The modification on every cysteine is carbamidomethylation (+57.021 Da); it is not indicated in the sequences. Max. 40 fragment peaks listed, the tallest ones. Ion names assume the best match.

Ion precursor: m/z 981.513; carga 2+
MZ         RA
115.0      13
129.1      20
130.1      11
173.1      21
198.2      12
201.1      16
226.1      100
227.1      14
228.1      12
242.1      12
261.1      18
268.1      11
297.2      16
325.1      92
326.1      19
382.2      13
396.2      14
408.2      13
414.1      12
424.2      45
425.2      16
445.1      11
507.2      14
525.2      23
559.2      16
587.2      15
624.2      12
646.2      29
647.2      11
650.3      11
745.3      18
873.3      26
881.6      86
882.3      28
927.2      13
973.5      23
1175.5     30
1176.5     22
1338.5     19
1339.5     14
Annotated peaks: 261.1 -> y2 +NK; 445.1 -> y4 +LA; 559.2 -> y5 +N; 646.2 -> y6 +S; 745.3 -> y7 +V; 973.5 -> y9 +ID; 1175.5 -> y11 +SD; 1338.5 -> y12 +Y; 881.6 -> y16++; 201.1 -> b2 +SL; 525.2 -> b5 +PQV; 624.2 -> b6 +V; 129.1 -> y1-H2O; 408.2 -> b4-H2O; 507.2 -> b5-H2O; 173.1 -> a2; 647.2 -> y6 13C; 1176.5 -> y11 13C; 1339.5 -> y12 13C
First choice: SLPQVVYSDIDVSNLANK
Confidence: very strong, 99%
Calculated monoisotopic mass: 1961.0106 Da
Backbone bonds with an ion: 10 of 17
Protein match: Anastral spindle 2, isoform A (ana2, Q9XZ31)
Position in protein: 177-194
Organism: Drosophila melanogaster
Observed mass: 1961.011 Da

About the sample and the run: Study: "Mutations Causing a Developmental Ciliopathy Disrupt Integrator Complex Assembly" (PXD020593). Species in the dataset: Drosophila melanogaster and Homo sapiens. Sample conditions: strain: S2. Digested with trypsin. Instrument: Orbitrap Fusion. Fragment m/z values are accurate only to about 0.5.